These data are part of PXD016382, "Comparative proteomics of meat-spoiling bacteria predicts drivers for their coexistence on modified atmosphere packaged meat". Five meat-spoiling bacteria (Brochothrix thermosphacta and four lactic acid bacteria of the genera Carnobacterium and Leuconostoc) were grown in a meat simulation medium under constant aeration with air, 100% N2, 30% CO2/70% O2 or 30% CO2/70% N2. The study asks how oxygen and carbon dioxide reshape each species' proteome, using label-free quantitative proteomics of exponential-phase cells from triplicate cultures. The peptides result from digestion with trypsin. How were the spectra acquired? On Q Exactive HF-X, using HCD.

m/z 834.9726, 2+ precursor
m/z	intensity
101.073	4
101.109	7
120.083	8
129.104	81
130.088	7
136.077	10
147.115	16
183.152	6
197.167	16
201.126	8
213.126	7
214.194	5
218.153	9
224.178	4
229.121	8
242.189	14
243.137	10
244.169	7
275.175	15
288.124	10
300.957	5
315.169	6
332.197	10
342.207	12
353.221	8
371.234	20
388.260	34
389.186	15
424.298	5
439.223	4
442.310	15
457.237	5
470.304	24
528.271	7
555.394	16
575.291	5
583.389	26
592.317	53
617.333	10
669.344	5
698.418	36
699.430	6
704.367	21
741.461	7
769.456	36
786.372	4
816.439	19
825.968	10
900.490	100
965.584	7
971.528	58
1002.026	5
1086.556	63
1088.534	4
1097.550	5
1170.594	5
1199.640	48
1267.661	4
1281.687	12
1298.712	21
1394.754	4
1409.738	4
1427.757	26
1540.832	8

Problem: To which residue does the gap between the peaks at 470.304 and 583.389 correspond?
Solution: The gap equals 113.085 and corresponds to leucine or isoleucine (L/I), which has a residue mass of 113.084.

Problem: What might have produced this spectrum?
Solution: {"KIEVLDAPVSGGDLGAK": "99%"}

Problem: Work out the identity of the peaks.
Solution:
900.490,y10
129.104,y1-18
1086.556,y12
971.528,y11
1199.640,y13
698.418,b6
769.456,b7
388.260,y4
1427.757,y15
583.389,b5
470.304,b4
1298.712,y14
704.367,y8
371.234,b3
147.115,y1
555.394,a5
275.175,y3
442.310,a4
242.189,b2
1281.687,b13
342.207,IEV internal
617.333,y7
243.137,IE internal
825.968,prec-18^2
218.153,y2
353.221,b3-18
1540.832,y16
229.121,EV internal
201.126,y2-17
741.461,a7
101.109,a1
130.088,y1-17
965.584,b9
214.194,a2
457.237,EVLD internal
224.178,b2-18
1409.738,y15-18

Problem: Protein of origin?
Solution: NAD(P)-dependent oxidoreductase (RAK27_07420, A0AAW9K541, Carnobacterium maltaromaticum), residues 115 to 131.